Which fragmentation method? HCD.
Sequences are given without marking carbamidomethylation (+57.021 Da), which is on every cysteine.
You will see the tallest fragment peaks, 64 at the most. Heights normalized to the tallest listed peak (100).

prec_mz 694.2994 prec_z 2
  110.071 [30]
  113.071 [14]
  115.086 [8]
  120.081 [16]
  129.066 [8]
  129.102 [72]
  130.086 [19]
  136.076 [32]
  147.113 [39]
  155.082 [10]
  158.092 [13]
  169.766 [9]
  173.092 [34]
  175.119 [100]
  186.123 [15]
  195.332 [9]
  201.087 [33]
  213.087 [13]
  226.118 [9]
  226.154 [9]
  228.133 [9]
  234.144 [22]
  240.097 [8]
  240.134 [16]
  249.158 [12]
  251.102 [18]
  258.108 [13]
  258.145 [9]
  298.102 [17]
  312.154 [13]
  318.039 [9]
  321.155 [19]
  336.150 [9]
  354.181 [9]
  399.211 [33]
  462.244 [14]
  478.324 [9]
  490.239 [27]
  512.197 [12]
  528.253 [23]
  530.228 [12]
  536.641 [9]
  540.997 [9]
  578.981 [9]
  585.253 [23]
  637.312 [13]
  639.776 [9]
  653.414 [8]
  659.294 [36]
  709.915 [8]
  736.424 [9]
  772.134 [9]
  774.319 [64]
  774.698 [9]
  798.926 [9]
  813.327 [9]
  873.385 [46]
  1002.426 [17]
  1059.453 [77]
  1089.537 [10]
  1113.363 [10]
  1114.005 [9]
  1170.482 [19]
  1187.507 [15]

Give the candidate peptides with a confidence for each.
1. AEQGEVDMESHR, very high

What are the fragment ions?
175.119: y1
1059.453: y9
774.319: y6
873.385: y7
659.294: y5
173.092: a2
201.087: b2
399.211: y3
110.071: immonium H
528.253: y4
585.253: y10-H2O++
1170.482: y10-NH3
1002.426: y8
1187.507: y10
158.092: y1-NH3
258.108: internal EQ
530.228: y9++
240.097: internal EQ-H2O

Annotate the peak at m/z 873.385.
Ion: y7. m/z: 873.385. Corresponds to the last 7 residues (VDMESHR), charge 1+.

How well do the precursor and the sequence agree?
Error in ppm: +0.6 (calculated m/z 694.2990).